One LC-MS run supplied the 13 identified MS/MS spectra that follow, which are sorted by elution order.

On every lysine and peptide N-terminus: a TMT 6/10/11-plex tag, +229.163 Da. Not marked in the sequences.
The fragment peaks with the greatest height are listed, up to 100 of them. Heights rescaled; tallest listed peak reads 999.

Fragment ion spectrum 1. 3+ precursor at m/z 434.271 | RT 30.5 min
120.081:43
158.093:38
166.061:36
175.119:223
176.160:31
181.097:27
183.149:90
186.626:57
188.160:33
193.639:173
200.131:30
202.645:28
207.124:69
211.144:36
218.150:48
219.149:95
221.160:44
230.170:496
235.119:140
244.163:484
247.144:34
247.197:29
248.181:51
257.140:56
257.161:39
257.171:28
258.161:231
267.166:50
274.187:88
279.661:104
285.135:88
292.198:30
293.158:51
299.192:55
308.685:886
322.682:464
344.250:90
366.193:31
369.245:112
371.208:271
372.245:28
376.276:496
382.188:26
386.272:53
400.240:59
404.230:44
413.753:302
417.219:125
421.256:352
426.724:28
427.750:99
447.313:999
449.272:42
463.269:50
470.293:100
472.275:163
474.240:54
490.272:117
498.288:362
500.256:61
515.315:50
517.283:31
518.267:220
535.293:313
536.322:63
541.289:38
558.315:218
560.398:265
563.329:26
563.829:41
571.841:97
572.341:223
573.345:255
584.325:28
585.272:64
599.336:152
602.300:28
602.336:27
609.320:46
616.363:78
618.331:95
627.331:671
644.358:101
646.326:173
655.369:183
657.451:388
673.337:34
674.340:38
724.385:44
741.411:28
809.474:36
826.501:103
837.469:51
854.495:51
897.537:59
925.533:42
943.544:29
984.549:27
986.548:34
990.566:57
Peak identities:
mz,ion
193.639,b1(2+)
230.170,whole tag
258.161,b2(2+)
322.682,b3(2+)
371.208,b4(2+)
376.276,y1
386.272,b1
427.750,b5(2+)
447.313,y2
463.269,b6(2+)
498.288,b2-NH3
515.315,b2
560.398,y3
616.363,a3
627.331,b3-NH3
644.358,b3
657.451,y4
724.385,b4-NH3
741.411,b4
826.501,a5
837.469,b5-NH3
854.495,b5
897.537,a6
925.533,b6
Ranking:
  REEPLAK, 99%
Theoretical neutral mass: 1299.7916 Da | Share of listed intensity explained: 43% | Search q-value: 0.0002

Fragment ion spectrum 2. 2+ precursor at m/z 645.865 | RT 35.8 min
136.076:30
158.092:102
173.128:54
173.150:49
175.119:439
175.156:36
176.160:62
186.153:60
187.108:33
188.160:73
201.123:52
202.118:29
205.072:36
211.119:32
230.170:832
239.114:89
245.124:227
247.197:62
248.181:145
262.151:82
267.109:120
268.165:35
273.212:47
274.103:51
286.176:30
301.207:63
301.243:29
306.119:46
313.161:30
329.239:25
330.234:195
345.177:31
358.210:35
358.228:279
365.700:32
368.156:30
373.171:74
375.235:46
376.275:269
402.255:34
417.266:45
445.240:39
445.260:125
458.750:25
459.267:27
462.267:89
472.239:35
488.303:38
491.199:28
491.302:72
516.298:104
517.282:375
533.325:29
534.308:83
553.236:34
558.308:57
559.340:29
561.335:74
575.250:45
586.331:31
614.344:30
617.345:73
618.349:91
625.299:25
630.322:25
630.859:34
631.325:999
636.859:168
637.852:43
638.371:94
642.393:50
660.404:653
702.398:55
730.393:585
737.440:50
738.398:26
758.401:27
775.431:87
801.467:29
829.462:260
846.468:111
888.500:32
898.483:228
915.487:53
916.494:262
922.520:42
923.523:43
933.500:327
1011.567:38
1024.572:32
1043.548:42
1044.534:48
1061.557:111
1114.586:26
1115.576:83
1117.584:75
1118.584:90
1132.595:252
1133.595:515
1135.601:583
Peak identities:
mz,ion
158.092,y1-NH3
173.128,int. SI-CO
175.119,y1
187.108,int. VS
201.123,int. SI
230.170,whole tag
245.124,y2-NH3
262.151,y2
268.165,int. VVS-H2O
274.103,int. SAD
286.176,int. VVS
330.234,a1
358.210,y3-NH3
358.228,b1
373.171,int. SADV
375.235,y3
417.266,a2
445.240,y4-NH3
445.260,b2
462.267,y4
488.303,a3
516.298,b3
561.335,y5
631.325,b4
636.859,p-H2O(2+)
642.393,y6-H2O
660.404,y6
702.398,a5
730.393,b5
758.401,y7-NH3
775.431,y7
801.467,a6
829.462,b6
846.468,y8
888.500,a7
898.483,b7-H2O
915.487,y9-H2O
916.494,b7
933.500,y9
1011.567,b8-H2O
Ranking:
  QSADVVSISR, 99%
Theoretical neutral mass: 1289.7142 Da | Share of listed intensity explained: 60% | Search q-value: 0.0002

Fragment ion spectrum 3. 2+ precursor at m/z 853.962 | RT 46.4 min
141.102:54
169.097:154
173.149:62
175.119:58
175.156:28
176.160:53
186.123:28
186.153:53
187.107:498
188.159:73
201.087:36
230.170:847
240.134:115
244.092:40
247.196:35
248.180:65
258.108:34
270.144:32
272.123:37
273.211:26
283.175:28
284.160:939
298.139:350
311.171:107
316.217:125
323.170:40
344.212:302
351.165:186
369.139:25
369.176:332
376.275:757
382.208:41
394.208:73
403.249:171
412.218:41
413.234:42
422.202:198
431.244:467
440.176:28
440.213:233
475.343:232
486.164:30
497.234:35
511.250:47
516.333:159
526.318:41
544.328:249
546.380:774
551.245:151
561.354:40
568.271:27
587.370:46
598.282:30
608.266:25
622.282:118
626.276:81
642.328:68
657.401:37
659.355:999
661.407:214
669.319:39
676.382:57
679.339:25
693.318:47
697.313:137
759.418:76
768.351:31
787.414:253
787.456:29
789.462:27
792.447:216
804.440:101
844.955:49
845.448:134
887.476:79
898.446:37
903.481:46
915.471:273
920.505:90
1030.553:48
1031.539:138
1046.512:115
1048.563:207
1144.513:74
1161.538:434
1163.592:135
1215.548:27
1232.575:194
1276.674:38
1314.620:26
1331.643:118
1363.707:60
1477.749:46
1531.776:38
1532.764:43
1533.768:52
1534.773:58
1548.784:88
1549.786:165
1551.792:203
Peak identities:
mz,ion
230.170,whole tag
244.092,int. DQ
316.217,a1
344.212,b1
376.275,y1
403.249,a2
413.234,b2-H2O
431.244,b2
475.343,y2
516.333,a3
526.318,b3-H2O
544.328,b3
546.380,y3
642.328,b4-NH3
659.355,b4
661.407,y4
759.418,a5
787.414,b5
792.447,y5
844.955,p-H2O(2+)
845.448,p-NH3(2+)
887.476,a6
898.446,b6-NH3
903.481,y6-NH3
915.471,b6
920.505,y6
1030.553,y7-H2O
1031.539,y7-NH3
1046.512,b7
1048.563,y7
1144.513,b8-NH3
1161.538,b8
1163.592,y8
1215.548,b9-NH3
1232.575,b9
1276.674,y9
1314.620,b10-NH3
1331.643,b10
1363.707,y10
Ranking:
  NSIDQQMDAVK, 99%
Theoretical neutral mass: 1705.9075 Da | Share of listed intensity explained: 59% | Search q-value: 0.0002

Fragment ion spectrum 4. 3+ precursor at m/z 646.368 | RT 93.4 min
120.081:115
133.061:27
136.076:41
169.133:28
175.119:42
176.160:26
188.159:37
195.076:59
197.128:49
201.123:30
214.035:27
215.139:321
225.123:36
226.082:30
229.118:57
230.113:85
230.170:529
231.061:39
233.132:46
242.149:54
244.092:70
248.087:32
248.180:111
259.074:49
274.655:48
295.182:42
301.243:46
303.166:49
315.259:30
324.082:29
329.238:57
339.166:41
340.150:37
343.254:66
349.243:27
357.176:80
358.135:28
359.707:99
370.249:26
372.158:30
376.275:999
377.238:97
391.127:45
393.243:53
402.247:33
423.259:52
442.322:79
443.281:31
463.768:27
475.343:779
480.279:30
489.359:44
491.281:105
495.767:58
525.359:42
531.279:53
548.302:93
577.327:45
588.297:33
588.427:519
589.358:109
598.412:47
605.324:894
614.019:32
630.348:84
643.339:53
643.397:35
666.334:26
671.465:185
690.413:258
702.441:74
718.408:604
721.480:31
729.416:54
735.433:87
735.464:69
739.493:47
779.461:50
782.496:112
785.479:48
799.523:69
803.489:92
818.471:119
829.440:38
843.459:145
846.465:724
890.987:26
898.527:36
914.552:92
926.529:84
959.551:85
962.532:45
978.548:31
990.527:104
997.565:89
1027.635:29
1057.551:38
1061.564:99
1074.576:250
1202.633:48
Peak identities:
mz,ion
120.081,immonium F
201.123,int. LD-CO
229.118,int. LD
230.170,whole tag
242.149,int. LQ
244.092,int. DQ
349.243,a1
357.176,int. QLD
376.275,y1
377.238,b1
391.127,int. DQM[+15.9949]
475.343,y2
491.281,b2
531.279,b3-NH3
548.302,b3
577.327,a4
588.297,b4-NH3
588.427,y3
605.324,b4
671.465,y4-CH4SO
690.413,a5
718.408,b5
735.464,y4
799.523,y5-CH4SO
818.471,a6
829.440,b6-NH3
846.465,b6
914.552,y6-CH4SO
959.551,b7
978.548,y6
1027.635,y7-CH4SO
1057.551,b8-NH3
1074.576,b8
1202.633,b9
Ranking:
  FNGGLQLDQM[+15.9949]LVK, 99%
Theoretical neutral mass: 1936.0858 Da | Share of listed intensity explained: 66% | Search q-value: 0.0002

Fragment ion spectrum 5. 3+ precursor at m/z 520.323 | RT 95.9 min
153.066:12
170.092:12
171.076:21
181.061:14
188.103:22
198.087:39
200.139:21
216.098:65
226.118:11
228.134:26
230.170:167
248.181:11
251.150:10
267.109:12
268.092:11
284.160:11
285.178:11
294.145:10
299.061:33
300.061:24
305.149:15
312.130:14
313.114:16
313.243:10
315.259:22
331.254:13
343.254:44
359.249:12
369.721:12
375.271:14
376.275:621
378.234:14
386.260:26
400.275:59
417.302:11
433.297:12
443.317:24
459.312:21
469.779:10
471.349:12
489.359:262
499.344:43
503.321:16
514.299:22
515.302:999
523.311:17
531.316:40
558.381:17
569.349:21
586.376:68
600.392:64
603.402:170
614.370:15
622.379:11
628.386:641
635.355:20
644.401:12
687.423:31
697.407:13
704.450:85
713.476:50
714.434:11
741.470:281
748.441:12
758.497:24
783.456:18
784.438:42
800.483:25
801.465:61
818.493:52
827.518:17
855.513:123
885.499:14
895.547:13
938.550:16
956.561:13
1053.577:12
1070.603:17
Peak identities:
mz,ion
188.103,int. NT-CO
198.087,int. NT-H2O
200.139,int. LN-CO
216.098,int. NT
228.134,int. LN
230.170,whole tag
315.259,a1
343.254,b1
359.249,y1-NH3
376.275,y1
400.275,b2
471.349,y2-H2O
489.359,y2
515.302,b3
586.376,y3-NH3
600.392,a4
603.402,y3
628.386,b4
687.423,y4-NH3
704.450,y4
713.476,a5
741.470,b5
800.483,y5-H2O
801.465,y5-NH3
818.493,y5
827.518,a6
855.513,b6
938.550,b7-H2O
956.561,b7
1053.577,b8-NH3
1070.603,b8
Ranking:
  LGDILNTNIK, 99%
Theoretical neutral mass: 1557.9496 Da | Share of listed intensity explained: 84% | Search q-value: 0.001

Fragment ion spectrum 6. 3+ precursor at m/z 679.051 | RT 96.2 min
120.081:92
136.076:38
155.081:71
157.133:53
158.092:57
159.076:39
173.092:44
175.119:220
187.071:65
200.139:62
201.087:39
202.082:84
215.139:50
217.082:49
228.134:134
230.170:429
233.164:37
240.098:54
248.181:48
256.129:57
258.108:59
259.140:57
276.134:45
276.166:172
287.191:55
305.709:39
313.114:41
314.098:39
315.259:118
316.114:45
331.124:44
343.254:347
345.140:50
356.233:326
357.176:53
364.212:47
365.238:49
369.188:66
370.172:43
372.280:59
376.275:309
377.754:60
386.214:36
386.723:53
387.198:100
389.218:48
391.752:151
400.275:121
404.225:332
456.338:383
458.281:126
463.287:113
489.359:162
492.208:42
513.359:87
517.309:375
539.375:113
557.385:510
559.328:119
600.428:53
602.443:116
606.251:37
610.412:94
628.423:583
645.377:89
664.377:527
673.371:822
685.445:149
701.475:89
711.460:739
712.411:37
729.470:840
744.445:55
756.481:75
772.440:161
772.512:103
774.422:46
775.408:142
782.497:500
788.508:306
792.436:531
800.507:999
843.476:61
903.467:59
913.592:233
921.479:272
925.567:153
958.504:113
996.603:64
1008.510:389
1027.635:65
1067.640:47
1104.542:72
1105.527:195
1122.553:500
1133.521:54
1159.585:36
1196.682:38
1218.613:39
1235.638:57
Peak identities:
mz,ion
120.081,immonium F
155.081,int. TA-H2O
158.092,y1-NH3
173.092,int. TA
175.119,y1
200.139,int. IN-CO
202.082,int. NS
215.139,int. LT
217.082,int. SE
228.134,int. IN
230.170,whole tag
240.098,int. EQ-H2O
258.108,int. EQ
259.140,y2-NH3
276.134,int. QF
276.166,y2
313.114,int. NSE-H2O
315.259,a1
331.124,int. NSE
343.254,b1
345.140,int. SEQ
386.214,y3-H2O
387.198,y3-NH3
389.218,int. QFI
404.225,y3
456.338,b2
492.208,int. SEQF
517.309,y4
539.375,b3-H2O
557.385,b3
600.428,a4
610.412,b4-H2O
628.423,b4
664.377,y5
673.371,p-NH3(3+)
701.475,a5
711.460,b5-H2O
729.470,b5
772.512,a6
774.422,y6-H2O
775.408,y6-NH3
782.497,b6-H2O
792.436,y6
800.507,b6
903.467,y7-H2O
913.592,b7
921.479,y7
1008.510,y8
1027.635,b8
1104.542,y9-H2O
1105.527,y9-NH3
1122.553,y9
1218.613,y10-NH3
1235.638,y10
Ranking:
  ILTATAINSEQFIQTR, 99%
Theoretical neutral mass: 2034.1312 Da | Share of listed intensity explained: 75% | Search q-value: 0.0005

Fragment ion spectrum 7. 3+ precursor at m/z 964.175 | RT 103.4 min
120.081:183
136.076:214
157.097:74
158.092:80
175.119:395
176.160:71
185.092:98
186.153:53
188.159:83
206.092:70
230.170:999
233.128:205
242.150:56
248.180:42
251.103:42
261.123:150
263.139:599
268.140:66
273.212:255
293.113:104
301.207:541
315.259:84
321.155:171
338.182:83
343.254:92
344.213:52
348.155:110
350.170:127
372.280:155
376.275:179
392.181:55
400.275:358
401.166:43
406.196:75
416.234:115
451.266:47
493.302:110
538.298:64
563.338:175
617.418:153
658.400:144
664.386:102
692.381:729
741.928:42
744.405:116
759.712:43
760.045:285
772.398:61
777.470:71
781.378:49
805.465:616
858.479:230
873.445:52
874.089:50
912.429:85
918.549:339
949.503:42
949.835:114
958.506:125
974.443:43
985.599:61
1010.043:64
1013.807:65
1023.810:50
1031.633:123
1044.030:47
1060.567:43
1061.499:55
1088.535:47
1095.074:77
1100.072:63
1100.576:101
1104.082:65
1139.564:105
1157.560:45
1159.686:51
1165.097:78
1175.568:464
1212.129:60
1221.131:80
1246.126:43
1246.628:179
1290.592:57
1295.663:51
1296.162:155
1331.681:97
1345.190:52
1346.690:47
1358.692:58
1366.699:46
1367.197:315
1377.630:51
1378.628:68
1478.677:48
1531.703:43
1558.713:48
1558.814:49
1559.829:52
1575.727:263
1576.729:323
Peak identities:
mz,ion
120.081,immonium F
136.076,immonium Y
158.092,y1-NH3
175.119,y1
230.170,whole tag
242.150,int. LQ
263.139,int. VY
273.212,a1
293.113,int. YE
301.207,b1
321.155,y2-NH3
338.182,y2
372.280,a2
392.181,int. VYE
400.275,b2
401.166,int. PTSD
406.196,int. YEI
451.266,y3
538.298,y4
563.338,b3
658.400,b9(2+)
664.386,a4
692.381,b4
772.398,y6
777.470,a5
805.465,b5
858.479,b13(2+)
873.445,y7
918.549,b6
958.506,p-NH3(3+)
1031.633,b7
1088.535,y9
1095.074,b18-NH3(2+)
1100.072,y19(2+)
1100.576,y19(2+) isotope
1157.560,y10-H2O
1159.686,b8
1175.568,y10
1246.126,y21(2+)
1290.592,y11
1295.663,y22(2+)
1358.692,b22(2+)
1377.630,y12
1378.628,y12 isotope
1478.677,y13
1558.713,y14-NH3
1575.727,y14
1576.729,y14 isotope
Ranking:
  AVYEIILQRPTSDSNTTSFSLYR, 99%
Theoretical neutral mass: 2889.5075 Da | Share of listed intensity explained: 66% | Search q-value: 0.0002

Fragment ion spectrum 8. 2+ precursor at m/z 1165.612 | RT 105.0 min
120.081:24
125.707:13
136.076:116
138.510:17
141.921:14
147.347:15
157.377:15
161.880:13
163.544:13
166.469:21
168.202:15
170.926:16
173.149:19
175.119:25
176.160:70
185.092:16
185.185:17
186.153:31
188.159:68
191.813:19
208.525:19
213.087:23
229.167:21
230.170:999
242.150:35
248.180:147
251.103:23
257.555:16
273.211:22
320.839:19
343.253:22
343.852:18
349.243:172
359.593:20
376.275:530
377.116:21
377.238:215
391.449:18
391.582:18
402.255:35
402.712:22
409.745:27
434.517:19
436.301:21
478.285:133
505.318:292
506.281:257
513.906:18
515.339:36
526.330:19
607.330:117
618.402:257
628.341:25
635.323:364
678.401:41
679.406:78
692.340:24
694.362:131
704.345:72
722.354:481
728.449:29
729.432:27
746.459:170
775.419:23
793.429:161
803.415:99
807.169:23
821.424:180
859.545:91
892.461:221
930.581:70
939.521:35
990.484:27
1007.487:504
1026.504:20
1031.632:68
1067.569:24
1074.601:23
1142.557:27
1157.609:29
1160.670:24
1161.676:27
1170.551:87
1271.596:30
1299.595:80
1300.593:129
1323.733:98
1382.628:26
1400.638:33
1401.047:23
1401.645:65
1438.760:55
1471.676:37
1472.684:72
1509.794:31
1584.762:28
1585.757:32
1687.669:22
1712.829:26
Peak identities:
mz,ion
120.081,immonium F
136.076,immonium Y
230.170,whole tag
242.150,int. LQ
349.243,a1
376.275,y1
377.238,b1
478.285,a2
505.318,y2
506.281,b2
607.330,a3
618.402,y3
635.323,b3
694.362,a4
704.345,b4-H2O
722.354,b4
728.449,y4-H2O
729.432,y4-NH3
746.459,y4
793.429,a5
803.415,b5-H2O
821.424,b5
859.545,y5
892.461,b6
930.581,y6
1007.487,b7
1031.632,y7
1142.557,a8
1160.670,y8
1161.676,y8 isotope
1170.551,b8
1271.596,a9
1299.595,b9
1323.733,y9
1382.628,b10-H2O
1400.638,b10
1438.760,y10
1471.676,b11
1509.794,y11
1584.762,b12
1585.757,b12 isotope
1712.829,b13
Ranking:
  FEESVADYETALQLEK, 99%
Theoretical neutral mass: 2329.2095 Da | Share of listed intensity explained: 79% | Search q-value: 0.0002

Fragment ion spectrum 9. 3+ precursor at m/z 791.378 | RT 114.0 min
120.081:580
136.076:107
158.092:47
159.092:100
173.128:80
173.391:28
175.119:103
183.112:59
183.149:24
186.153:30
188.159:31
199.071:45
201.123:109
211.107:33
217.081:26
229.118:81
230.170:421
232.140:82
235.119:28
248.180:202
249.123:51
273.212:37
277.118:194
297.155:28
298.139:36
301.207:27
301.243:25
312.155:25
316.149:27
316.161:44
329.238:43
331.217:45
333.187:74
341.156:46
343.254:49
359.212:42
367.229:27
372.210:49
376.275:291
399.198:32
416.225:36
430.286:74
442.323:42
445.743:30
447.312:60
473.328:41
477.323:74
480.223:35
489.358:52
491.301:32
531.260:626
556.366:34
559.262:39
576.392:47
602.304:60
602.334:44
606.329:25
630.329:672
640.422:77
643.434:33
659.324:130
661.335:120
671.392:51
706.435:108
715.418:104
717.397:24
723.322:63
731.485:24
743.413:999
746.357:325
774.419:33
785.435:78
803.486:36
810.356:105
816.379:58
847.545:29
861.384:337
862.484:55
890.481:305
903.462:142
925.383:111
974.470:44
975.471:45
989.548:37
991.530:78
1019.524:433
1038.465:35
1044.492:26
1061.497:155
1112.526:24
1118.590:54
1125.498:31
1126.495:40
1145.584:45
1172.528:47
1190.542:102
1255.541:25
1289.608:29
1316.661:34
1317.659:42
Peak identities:
mz,ion
120.081,immonium F
158.092,y1-NH3
159.092,immonium W
173.128,int. SI-CO
175.119,y1
183.112,int. SI-H2O
199.071,int. ES-H2O
201.123,int. SI
211.107,int. EV-H2O
217.081,int. ES
229.118,int. EV
230.170,whole tag
232.140,y2
249.123,int. FE-CO
277.118,int. FE
298.139,int. VES-H2O
316.149,int. VES
316.161,y3-NH3
331.217,a1
333.187,y3
359.212,b1
416.225,y4-CH4SO
480.223,y4
531.260,b3
602.304,y5-CH4SO
602.334,a4
630.329,b4
659.324,y6-CH4SO
715.418,a5
723.322,y6
743.413,b5
746.357,y7-CH4SO
810.356,y7
861.384,y8-CH4SO
862.484,a6
890.481,b6
925.383,y8
974.470,y9-CH4SO
975.471,y9-CH4SO isotope
991.530,a7
1019.524,b7
1038.465,y9
1061.497,y10-CH4SO
1118.590,b8
1125.498,y10
1126.495,y10 isotope
1190.542,y11-CH4SO
1289.608,y12-CH4SO
1316.661,b10-H2O
1317.659,b10-H2O isotope
Ranking:
  EGDVIFEVESIDSGWM[+15.9949]TGR, 99%
Theoretical neutral mass: 2371.1205 Da | Share of listed intensity explained: 73% | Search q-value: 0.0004

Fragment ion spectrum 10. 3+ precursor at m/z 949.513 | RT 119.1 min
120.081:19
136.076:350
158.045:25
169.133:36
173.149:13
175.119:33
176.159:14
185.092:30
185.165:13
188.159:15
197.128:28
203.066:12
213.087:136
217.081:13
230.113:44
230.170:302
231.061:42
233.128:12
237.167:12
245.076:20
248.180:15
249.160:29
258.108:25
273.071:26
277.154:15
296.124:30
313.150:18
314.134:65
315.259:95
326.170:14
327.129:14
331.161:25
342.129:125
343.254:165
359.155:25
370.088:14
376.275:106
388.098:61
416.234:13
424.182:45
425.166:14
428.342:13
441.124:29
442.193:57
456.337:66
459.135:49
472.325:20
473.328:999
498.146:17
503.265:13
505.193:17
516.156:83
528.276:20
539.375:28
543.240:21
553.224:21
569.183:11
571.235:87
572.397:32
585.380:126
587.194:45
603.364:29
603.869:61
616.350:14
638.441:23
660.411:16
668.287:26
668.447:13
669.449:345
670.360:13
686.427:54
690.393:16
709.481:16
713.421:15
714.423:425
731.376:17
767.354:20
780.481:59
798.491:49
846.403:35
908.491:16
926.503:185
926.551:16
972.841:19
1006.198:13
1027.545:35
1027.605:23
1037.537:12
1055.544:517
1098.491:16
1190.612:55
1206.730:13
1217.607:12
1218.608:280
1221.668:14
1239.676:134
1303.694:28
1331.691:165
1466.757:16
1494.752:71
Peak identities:
mz,ion
136.076,immonium Y
169.133,int. PV-CO
185.092,int. PD-CO
197.128,int. PV
213.087,int. PD
217.081,int. DT
230.113,int. TQ
230.170,whole tag
237.167,y2(2+)
245.076,int. DE
249.160,int. YL-CO
258.108,int. QE
277.154,int. YL
296.124,int. PDT-H2O
314.134,int. PDT
315.259,a1
326.170,int. IPD
342.129,int. EPD
343.254,b1
359.155,int. TQE
376.275,y1
428.342,a2
442.193,int. PDTQ
456.337,b2
473.328,y2
505.193,int. PDEY
571.235,int. PDTQE
572.397,y3
585.380,b3
668.287,int. PDTQEP
669.449,y4
686.427,a4
714.423,b4
780.481,y5-H2O
798.491,y5
908.491,b6-H2O
926.503,b6
926.551,y6
1027.545,a7
1027.605,y7
1037.537,b7-H2O
1055.544,b7
1190.612,a8
1218.608,b8
1221.668,y9-H2O
1239.676,y9
1303.694,a9
1331.691,b9
1466.757,a10
1494.752,b10
Ranking:
  LLEEPDEYLYIPDTQEPVPK, 99%
Theoretical neutral mass: 2845.5043 Da | Share of listed intensity explained: 83% | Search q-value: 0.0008

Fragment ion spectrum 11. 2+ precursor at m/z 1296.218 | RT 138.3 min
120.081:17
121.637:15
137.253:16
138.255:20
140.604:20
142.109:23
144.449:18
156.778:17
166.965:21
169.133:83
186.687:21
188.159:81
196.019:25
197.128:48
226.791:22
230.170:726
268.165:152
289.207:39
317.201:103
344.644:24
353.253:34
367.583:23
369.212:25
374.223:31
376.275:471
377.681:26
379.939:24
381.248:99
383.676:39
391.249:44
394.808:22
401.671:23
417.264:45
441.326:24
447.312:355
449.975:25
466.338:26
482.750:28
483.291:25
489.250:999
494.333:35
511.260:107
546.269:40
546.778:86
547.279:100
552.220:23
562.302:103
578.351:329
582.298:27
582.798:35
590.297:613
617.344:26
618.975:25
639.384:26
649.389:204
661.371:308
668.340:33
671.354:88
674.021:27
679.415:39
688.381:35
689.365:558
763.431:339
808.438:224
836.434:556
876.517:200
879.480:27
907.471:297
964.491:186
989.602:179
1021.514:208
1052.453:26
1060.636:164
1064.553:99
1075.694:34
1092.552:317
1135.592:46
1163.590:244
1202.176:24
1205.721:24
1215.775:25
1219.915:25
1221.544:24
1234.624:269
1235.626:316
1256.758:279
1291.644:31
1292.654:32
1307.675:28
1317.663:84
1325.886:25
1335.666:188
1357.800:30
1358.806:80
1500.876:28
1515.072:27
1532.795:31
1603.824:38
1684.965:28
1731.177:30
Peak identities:
mz,ion
120.081,immonium F
169.133,int. PV-CO
197.128,int. PV
230.170,whole tag
268.165,int. PVA
289.207,a1
317.201,b1
369.212,int. ATPV
374.223,b2
376.275,y1
381.248,int. PVAL
447.312,y2
489.250,b3
494.333,int. PVALL
562.302,a4
578.351,y3
590.297,b4
649.389,y4
661.371,a5
671.354,b5-H2O
689.365,b5
763.431,y5
808.438,a6
836.434,b6
876.517,y6
879.480,a7
907.471,b7
964.491,b8
989.602,y7
1021.514,b9
1060.636,y8
1064.553,a10
1092.552,b10
1135.592,a11
1163.590,b11
1234.624,b12
1235.626,b12 isotope
1256.758,y10
1307.675,a13
1317.663,b13-H2O
1335.666,b13
1357.800,y11
1684.965,y16
Ranking:
  SGDTVFAGGAAATPVALLNAMAK, 99%
Theoretical neutral mass: 2590.4195 Da | Share of listed intensity explained: 84% | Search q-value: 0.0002

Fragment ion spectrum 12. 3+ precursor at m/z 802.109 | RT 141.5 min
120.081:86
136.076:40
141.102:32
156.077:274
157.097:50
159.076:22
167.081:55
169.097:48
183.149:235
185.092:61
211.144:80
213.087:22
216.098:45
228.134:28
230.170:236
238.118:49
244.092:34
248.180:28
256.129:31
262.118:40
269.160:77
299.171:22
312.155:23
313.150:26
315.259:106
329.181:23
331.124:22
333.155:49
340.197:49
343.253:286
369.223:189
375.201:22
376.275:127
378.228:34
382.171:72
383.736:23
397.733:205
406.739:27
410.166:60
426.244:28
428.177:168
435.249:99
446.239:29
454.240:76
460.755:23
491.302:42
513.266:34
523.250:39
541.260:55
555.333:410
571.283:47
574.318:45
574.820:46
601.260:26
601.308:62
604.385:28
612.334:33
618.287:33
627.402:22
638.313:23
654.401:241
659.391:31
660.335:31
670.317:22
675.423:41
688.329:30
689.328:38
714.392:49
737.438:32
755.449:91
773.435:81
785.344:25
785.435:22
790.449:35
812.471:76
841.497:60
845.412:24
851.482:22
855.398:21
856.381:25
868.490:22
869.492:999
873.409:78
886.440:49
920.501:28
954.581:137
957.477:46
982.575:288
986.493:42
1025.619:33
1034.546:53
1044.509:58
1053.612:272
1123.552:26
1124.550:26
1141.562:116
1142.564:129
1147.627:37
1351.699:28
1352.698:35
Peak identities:
mz,ion
120.081,immonium F
141.102,int. AP-CO
156.077,y1
157.097,int. PS-CO
159.076,int. TG
167.081,int. PS-H2O
169.097,int. AP
183.149,int. PL-CO
185.092,int. PS
211.144,int. PL
213.087,int. PD
216.098,int. TGG
228.134,int. GGL
230.170,whole tag
238.118,int. PSA-H2O
244.092,int. AGD
256.129,int. PSA
262.118,int. FN
269.160,y2
299.171,int. NAL
312.155,int. PDV
313.150,int. PSAG
315.259,a1
329.181,int. TGGL
331.124,int. SAGD
333.155,int. FNA
340.197,y3
343.253,b1
375.201,int. LFN
428.177,int. PSAGD
446.239,int. LFNA
454.240,y4
541.260,int. PSAGDL
555.333,b3
571.283,y11(2+)
601.308,y5
654.401,b4
714.392,y6
737.438,b5-H2O
755.449,b5
812.471,b6
841.497,a7
851.482,b7-H2O
869.492,b7
886.440,y8
954.581,a8
957.477,y9
982.575,b8
1025.619,a9
1044.509,y10
1053.612,b9
1123.552,y11-H2O
1124.550,y11-H2O isotope
1141.562,y11
1142.564,y11 isotope
1351.699,y13
1352.698,y13 isotope
Ranking:
  LPDVTGGLAPLPSAGDLFNALH, 99%
Theoretical neutral mass: 2403.3001 Da | Share of listed intensity explained: 74% | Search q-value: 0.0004

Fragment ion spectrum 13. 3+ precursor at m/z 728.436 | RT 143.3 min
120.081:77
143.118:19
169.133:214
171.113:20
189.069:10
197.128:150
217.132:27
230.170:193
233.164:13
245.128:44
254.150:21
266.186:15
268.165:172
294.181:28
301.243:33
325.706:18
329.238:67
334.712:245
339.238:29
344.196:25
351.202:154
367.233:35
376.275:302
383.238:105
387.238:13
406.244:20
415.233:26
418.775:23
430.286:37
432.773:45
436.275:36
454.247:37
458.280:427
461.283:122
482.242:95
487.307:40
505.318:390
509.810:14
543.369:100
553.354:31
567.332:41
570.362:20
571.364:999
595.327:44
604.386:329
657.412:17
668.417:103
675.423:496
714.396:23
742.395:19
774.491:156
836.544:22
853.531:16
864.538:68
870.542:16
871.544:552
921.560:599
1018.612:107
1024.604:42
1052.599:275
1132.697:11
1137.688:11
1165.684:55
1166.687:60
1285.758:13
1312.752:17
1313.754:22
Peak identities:
mz,ion
120.081,immonium F
143.118,int. VA-CO
169.133,int. PV-CO
171.113,int. VA
189.069,int. GM
197.128,int. PV
217.132,int. FP-CO
230.170,whole tag
245.128,int. FP
254.150,int. PVG
268.165,int. PVA
294.181,y3-NH3(2+)
301.243,a1
329.238,b1
344.196,int. FPV
351.202,int. PPVG
367.233,int. PVAV
376.275,y1
415.233,int. FPVA
430.286,a2
436.275,y6(2+)
458.280,b2
482.242,int. PPVGM
487.307,y2-H2O
505.318,y2
509.810,y7(2+)
543.369,a3
553.354,b3-H2O
571.364,b3
595.327,int. PPVGMI
604.386,y3
657.412,y4-H2O
668.417,b4
675.423,y4
774.491,y5
836.544,a6
853.531,y6-H2O
864.538,b6
871.544,y6
921.560,b7
1018.612,y7
1024.604,a8
1052.599,b8
1137.688,a9
1165.684,b9
1166.687,b9 isotope
1312.752,b10
1313.754,b10 isotope
Ranking:
  VEIPPVGMIFPVAVEK, 99%
Theoretical neutral mass: 2182.2841 Da | Share of listed intensity explained: 89% | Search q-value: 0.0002

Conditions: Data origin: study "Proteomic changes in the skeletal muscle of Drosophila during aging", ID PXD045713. The origin of the sample is Drosophila melanogaster. Sample details: run type: fraction series; strain: w1118; material: thorax (skeletal muscle), male; mixed conditions: age 1 week and 8 weeks; fraction: 8. Proteins were digested with trypsin. Tandem mass spectra were obtained on Orbitrap Fusion by means of HCD fragmentation.